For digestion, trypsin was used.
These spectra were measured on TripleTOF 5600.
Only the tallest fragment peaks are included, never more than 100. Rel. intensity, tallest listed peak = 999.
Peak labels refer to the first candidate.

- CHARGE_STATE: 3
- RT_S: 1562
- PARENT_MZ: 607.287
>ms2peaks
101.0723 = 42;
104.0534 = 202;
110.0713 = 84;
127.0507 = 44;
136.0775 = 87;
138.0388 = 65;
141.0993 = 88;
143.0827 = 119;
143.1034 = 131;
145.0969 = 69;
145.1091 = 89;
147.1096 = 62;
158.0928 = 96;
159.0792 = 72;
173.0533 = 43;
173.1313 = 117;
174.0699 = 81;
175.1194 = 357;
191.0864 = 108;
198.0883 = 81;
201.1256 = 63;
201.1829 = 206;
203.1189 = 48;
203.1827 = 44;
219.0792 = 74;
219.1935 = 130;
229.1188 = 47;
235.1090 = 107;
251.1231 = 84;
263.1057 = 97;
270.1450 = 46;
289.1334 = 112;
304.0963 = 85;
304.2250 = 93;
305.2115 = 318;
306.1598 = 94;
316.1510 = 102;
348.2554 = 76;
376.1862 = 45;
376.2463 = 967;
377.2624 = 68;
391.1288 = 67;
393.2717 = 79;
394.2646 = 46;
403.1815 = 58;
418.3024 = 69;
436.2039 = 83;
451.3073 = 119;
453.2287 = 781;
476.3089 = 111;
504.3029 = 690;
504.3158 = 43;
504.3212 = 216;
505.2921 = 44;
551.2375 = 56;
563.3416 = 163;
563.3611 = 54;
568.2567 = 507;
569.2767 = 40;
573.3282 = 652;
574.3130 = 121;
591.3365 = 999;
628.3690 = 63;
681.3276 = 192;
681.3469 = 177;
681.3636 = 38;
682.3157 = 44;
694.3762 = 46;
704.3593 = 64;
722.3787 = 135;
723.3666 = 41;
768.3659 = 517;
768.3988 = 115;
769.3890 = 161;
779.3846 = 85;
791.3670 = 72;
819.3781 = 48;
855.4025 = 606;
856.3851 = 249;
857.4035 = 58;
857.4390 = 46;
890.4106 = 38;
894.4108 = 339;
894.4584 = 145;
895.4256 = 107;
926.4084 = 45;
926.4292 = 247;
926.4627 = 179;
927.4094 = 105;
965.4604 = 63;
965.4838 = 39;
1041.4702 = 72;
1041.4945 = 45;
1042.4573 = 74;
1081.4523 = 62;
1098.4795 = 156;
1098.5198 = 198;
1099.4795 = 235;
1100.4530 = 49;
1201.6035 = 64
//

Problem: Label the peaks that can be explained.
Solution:
- 175.1194: y1
- 306.1598: y2
- 453.2287: y3
- 568.2567: y4
- 681.3469: y5
- 768.3659: y6
- 855.4025: y7
- 926.4292: y8
- 1041.4702: y9
- 1098.4795: y10
- 376.2463: b1
- 504.3029: b2
- 591.3365: b3
- 722.3787: b4
- 965.4604: b7
- 158.0928: y1-NH3
- 289.1334: y2-NH3
- 436.2039: y3-NH3
- 551.2375: y4-NH3
- 1081.4523: y10-NH3
- 573.3282: b3-H2O
- 574.3130: b3-NH3
- 704.3593: b4-H2O
- 348.2554: a1
- 476.3089: a2
- 563.3416: a3
- 173.0533: int(GD)
- 191.0864: int(SM-CO)
- 219.0792: int(SM)
- 229.1188: int(LD)
- 304.0963: int(MGD)
- 316.1510: int(SLD)
- 376.1862: int(LDF)
- 391.1288: int(SMGD)
- 403.1815: int(SSLD)
- 104.0534: immonium M
- 305.2115: cleaved tag

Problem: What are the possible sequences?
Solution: [+304.2054]-AQSMGDASSLDFMR
Match confidence: secure

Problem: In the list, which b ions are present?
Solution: b1, b2, b3, b4 and b7.